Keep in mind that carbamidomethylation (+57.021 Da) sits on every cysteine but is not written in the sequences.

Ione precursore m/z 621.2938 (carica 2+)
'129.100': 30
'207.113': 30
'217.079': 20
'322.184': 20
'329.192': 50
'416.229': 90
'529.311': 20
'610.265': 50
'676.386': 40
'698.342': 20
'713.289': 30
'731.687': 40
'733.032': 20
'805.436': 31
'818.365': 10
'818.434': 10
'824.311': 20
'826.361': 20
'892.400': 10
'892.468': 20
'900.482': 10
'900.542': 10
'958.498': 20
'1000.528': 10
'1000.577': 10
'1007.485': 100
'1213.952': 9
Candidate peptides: {"AYDSEFLSPGR": "99%"}
Modified residues: none; Calculated monoisotopic mass: 1240.5724 Da; Intensity explained: 57%; Bond coverage: 7 of 10; Neutral mass: 1240.573 Da; Order not fixed by the main ion series: A1-Y2, P9-R11
Ion assignments:
1007.485: y9+
416.229: y4+
329.192: y3+
676.386: y6+
805.436: y7+
207.113: a2+
713.289: b6+
529.311: y5+
826.361: b7+
892.468: y8+

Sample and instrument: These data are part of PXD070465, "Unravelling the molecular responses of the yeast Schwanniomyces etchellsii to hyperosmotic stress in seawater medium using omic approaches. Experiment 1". Experimental condition: organism: Schwanniomyces etchellsii; strain: CECT 11406; material: yeast cells. The enzyme used for digestion was trypsin. MS/MS acquired on TripleTOF 6600+.